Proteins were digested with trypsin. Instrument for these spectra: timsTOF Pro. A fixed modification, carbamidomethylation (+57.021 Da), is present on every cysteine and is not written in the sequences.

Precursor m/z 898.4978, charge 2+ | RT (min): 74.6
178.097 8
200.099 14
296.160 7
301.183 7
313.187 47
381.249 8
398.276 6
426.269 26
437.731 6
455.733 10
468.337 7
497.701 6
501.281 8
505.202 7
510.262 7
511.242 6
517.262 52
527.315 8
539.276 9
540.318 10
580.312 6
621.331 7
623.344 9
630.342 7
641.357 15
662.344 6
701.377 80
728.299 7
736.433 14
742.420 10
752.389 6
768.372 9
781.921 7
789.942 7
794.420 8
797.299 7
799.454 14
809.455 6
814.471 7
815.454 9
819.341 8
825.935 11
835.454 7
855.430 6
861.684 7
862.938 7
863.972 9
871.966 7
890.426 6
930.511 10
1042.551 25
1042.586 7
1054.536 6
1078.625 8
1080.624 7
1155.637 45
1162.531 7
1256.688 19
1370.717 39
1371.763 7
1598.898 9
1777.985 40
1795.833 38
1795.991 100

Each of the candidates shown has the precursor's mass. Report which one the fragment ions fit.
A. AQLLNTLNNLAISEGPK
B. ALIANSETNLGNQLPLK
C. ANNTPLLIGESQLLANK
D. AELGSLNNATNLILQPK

Select A (AQLLNTLNNLAISEGPK).

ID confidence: 0.99
What each peak is:
y3 301.183
y5 517.262
y6 630.342
y7 701.377
y8 814.471
y10 1042.551
y11 1155.637
y12 1256.688
y13 1370.717
y14++ 742.420
b2 200.099
b3 313.187
b4 426.269
b5 540.318
b6 641.357
y15-H2O++ 789.942
b3-NH3 296.160
b6-H2O 623.344
b7-H2O 736.433
a4 398.276
parent 1795.991